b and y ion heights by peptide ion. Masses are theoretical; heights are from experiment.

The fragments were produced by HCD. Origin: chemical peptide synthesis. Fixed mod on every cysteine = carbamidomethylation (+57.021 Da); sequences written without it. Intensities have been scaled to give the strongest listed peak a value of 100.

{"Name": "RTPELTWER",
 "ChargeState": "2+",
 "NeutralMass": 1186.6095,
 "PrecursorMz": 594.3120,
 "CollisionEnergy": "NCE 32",
 "ms2": {"1031.52": [24, "y8+"], "1013.51": [21, "b8+"], "930.47": [37, "y7+"], "884.46": [14, "b7+"], "833.42": [3, "y6+"], "704.37": [14, "y5+"], "698.38": [16, "b6+"], "597.34": [6, "b5+"], "591.29": [4, "y4+"], "516.26": [3, "y8++"], "484.25": [13, "b4+"], "465.74": [7, "y7++"], "304.16": [4, "y2+"], "258.16": [8, "b2+"], "175.12": [100, "y1+"]}}

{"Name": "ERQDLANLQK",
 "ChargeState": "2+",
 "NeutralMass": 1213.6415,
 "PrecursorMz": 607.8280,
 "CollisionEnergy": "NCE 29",
 "ms2": {"1085.61": [1, "y9+"], "1068.54": [79, "b9+"], "940.48": [88, "b8+"], "929.51": [8, "y8+"], "827.40": [100, "b7+"], "801.45": [5, "y7+"], "713.36": [44, "b6+"], "686.42": [30, "y6+"], "642.32": [25, "b5+"], "573.34": [12, "y5+"], "543.31": [63, "y9++"], "529.24": [44, "b4+"], "502.30": [14, "y4+"], "470.75": [32, "b8++"], "414.21": [30, "b3+"], "388.26": [19, "y3+"], "357.18": [4, "b6++"], "286.15": [9, "b2+"], "275.17": [37, "y2+"], "147.11": [58, "y1+"]}}

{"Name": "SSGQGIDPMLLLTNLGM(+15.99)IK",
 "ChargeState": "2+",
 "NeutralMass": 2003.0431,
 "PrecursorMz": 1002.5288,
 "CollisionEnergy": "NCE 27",
 "ms2": {"1644.91": [14, "y15+"], "1587.88": [6, "y14+"], "1540.80": [4, "b15+"], "1474.80": [68, "y13+"], "1359.77": [100, "y12+"], "1212.63": [4, "b12+"], "1131.68": [16, "y10+"], "1099.55": [10, "b11+"], "1018.60": [35, "y9+"], "986.46": [12, "b10+"], "959.01": [4, "y18++"], "915.50": [9, "y17++"], "905.51": [33, "y8+"], "886.99": [6, "y16++"], "873.38": [6, "b9+"], "792.43": [23, "y7+"], "691.38": [13, "y6+"], "680.39": [9, "y12++"], "645.28": [33, "b7+"], "577.34": [9, "y5+"], "530.26": [22, "b6+"], "464.25": [10, "y4+"], "417.17": [10, "b5+"], "360.15": [23, "b4+"], "260.20": [6, "y2+"], "175.07": [4, "b2+"], "147.11": [7, "y1+"]}}

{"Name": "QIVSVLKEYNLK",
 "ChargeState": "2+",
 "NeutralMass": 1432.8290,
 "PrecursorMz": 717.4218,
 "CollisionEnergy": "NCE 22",
 "ms2": {"1192.69": [100, "y10+"], "1174.65": [8, "b10+"], "1093.63": [62, "y9+"], "1060.60": [15, "b9+"], "1006.59": [15, "y8+"], "907.52": [62, "y7+"], "794.44": [46, "y6+"], "666.35": [38, "y5+"], "653.39": [15, "y11++"], "640.40": [8, "b6+"], "596.85": [77, "y10++"], "547.32": [8, "y9++"], "537.30": [38, "y4+"], "341.22": [46, "b3+"], "242.15": [62, "b2+"], "147.11": [15, "y1+"]}}

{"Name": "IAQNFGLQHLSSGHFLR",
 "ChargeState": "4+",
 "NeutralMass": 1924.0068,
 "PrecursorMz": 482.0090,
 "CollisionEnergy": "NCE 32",
 "ms2": {"1351.72": [1, "y12+"], "1181.62": [6, "y10+"], "1053.56": [25, "y9+"], "916.50": [44, "y8+"], "806.92": [45, "y14++"], "803.42": [100, "y7+"], "749.90": [41, "y13++"], "745.88": [1, "b14++"], "744.40": [1, "b7+"], "716.38": [31, "y6+"], "676.37": [79, "y12++"], "647.85": [15, "y11++"], "631.32": [5, "b6+"], "629.35": [17, "y5+"], "591.31": [13, "y10++"], "584.31": [4, "b16+++"], "574.30": [6, "b5+"], "572.33": [13, "y4+"], "538.28": [3, "y14+++"], "527.28": [71, "y9++"], "505.26": [1, "b9++"], "500.27": [25, "y13+++"], "458.75": [18, "y8++"], "451.25": [23, "y12+++"], "435.27": [41, "y3+"], "432.24": [12, "y11+++"], "427.23": [5, "b4+"], "402.21": [16, "y7++"], "394.54": [3, "y10+++"], "358.70": [9, "y6++"], "351.86": [6, "y9+++"], "315.18": [7, "y5++"], "313.19": [6, "b3+"], "288.20": [15, "y2+"], "286.67": [16, "y4++"], "185.13": [48, "b2+"], "175.12": [26, "y1+"]}}

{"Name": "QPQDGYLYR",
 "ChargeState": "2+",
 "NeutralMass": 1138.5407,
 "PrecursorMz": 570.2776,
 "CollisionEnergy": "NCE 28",
 "ms2": {"914.44": [72, "y7+"], "786.38": [86, "y6+"], "671.35": [100, "y5+"], "614.33": [33, "y4+"], "506.25": [27, "y8++"], "457.72": [11, "y7++"], "451.27": [93, "y3+"], "354.18": [2, "b3+"], "338.18": [81, "y2+"], "226.12": [4, "b2+"], "175.12": [47, "y1+"]}}

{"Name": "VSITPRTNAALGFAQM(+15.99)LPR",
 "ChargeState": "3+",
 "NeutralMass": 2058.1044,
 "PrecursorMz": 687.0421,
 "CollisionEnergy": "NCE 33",
 "ms2": {"1181.66": [48, "b12+"], "1124.64": [26, "b11+"], "1048.56": [30, "y9+"], "1011.56": [99, "b10+"], "980.53": [45, "y18++"], "940.52": [40, "b9+"], "937.01": [35, "y17++"], "935.48": [100, "y8+"], "880.47": [31, "y16++"], "878.46": [34, "y7+"], "829.94": [32, "y15++"], "781.42": [17, "y14++"], "731.39": [75, "y6+"], "660.35": [63, "y5+"], "532.29": [33, "y4+"], "506.28": [6, "b10++"], "470.76": [9, "b9++"], "401.24": [7, "b4+"], "385.26": [25, "y3+"], "366.20": [15, "y6++"], "272.17": [67, "y2+"], "187.11": [35, "b2+"], "175.12": [39, "y1+"]}}

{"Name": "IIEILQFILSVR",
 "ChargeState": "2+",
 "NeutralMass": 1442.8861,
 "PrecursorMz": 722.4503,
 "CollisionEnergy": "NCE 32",
 "ms2": {"1217.73": [90, "y10+"], "1088.68": [56, "y9+"], "975.60": [94, "y8+"], "862.51": [76, "y7+"], "734.46": [61, "y6+"], "587.39": [26, "y5+"], "474.30": [25, "y4+"], "469.30": [22, "b4+"], "361.22": [25, "y3+"], "356.22": [98, "b3+"], "274.19": [14, "y2+"], "227.18": [93, "b2+"], "175.12": [100, "y1+"]}}

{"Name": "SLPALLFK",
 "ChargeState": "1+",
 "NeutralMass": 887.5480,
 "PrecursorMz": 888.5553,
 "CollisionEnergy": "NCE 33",
 "ms2": {"742.45": [5, "b7+"], "688.44": [100, "y6+"], "595.38": [13, "b6+"], "591.39": [5, "y5+"], "520.35": [26, "y4+"], "482.30": [56, "b5+"], "407.27": [49, "y3+"], "369.21": [61, "b4+"], "298.18": [16, "b3+"], "294.18": [45, "y2+"], "201.12": [9, "b2+"], "147.11": [16, "y1+"]}}

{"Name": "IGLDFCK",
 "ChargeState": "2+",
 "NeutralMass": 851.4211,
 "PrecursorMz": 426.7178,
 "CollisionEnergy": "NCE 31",
 "ms2": {"739.34": [100, "y6+"], "682.32": [20, "y5+"], "569.24": [26, "y4+"], "454.21": [23, "y3+"], "341.67": [1, "y5++"], "307.14": [27, "y2+"], "171.11": [14, "b2+"], "147.11": [5, "y1+"]}}

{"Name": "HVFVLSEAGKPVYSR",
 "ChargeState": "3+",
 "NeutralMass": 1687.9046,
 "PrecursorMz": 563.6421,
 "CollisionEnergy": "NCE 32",
 "ms2": {"1206.65": [7, "y11+"], "1093.56": [13, "y10+"], "1006.53": [6, "y9+"], "940.49": [6, "b9+"], "883.47": [7, "b8+"], "877.49": [12, "y8+"], "812.43": [7, "b7+"], "806.45": [18, "y7+"], "776.43": [7, "y14++"], "749.43": [4, "y6+"], "726.90": [28, "y13++"], "683.39": [4, "b6+"], "653.36": [7, "y12++"], "621.34": [100, "y5+"], "603.83": [13, "y11++"], "596.36": [10, "b5+"], "547.29": [7, "y10++"], "524.28": [5, "y4+"], "503.77": [1, "y9++"], "483.27": [11, "b4+"], "439.25": [4, "y8++"], "425.21": [6, "y3+"], "384.20": [7, "b3+"], "375.22": [2, "y6++"], "311.17": [9, "y5++"], "262.15": [2, "y2+"], "237.13": [30, "b2+"], "175.12": [4, "y1+"]}}

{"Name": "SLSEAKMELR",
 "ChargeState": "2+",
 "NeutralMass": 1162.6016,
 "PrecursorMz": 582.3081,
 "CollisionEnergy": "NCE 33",
 "ms2": {"989.50": [1, "b9+"], "963.49": [100, "y8+"], "876.46": [31, "y7+"], "747.42": [58, "y6+"], "676.38": [39, "y5+"], "616.33": [2, "b6+"], "548.29": [45, "y4+"], "538.79": [18, "y9++"], "488.24": [4, "b5+"], "482.25": [96, "y8++"], "438.73": [7, "y7++"], "417.25": [11, "y3+"], "417.20": [4, "b4+"], "374.21": [16, "y6++"], "338.69": [4, "y5++"], "288.20": [70, "y2+"], "288.16": [15, "b3+"], "201.12": [54, "b2+"], "175.12": [20, "y1+"]}}